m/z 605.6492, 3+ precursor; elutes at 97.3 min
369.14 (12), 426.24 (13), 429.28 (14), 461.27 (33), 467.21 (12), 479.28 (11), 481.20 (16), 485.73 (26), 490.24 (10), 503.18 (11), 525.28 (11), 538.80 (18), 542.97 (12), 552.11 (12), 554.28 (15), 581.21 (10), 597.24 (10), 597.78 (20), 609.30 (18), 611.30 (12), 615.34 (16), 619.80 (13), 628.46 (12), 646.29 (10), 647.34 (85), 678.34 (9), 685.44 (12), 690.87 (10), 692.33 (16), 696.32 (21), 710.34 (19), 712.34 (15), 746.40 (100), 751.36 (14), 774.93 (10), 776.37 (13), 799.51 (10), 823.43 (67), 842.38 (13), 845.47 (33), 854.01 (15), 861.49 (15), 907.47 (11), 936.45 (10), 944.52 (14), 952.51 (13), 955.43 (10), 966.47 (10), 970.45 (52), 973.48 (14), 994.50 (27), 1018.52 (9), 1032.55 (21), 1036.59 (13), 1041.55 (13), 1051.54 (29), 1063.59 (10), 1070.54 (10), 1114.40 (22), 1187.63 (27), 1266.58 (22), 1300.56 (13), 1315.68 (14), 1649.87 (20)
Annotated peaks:
461.27  y5
647.34  y7
746.40  y8
845.47  y9
609.30  b5
710.34  b6
823.43  b7
970.45  b8
485.73  b8++
692.33  b6-H2O
1051.54  b9-H2O
712.34  b13-H2O++
481.20  internal GFEF
Hits:
- KGFEFTLM(ox)VVGESGLGK [probable, 90%]
Chemical formula: C82H131N19O25S
Calculated mass: 1813.9284 Da
Precursor error: -1.5 ppm
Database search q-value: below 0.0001
Source protein: Septin-2 (SEPTIN2, Q15019)
Protein's organism: Homo sapiens
Measured neutral mass: 1813.926 Da
Order not shown by the fragments: K1-F5, G11-E12, S13-K17

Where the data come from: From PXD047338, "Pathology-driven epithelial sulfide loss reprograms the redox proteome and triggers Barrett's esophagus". Source organism: Homo sapiens. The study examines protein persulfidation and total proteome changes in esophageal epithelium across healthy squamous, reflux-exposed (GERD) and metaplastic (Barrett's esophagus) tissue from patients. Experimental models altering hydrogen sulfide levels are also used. Sample conditions: material: esophageal biopsy. The protease used was trypsin. The instrument was timsTOF Pro 2.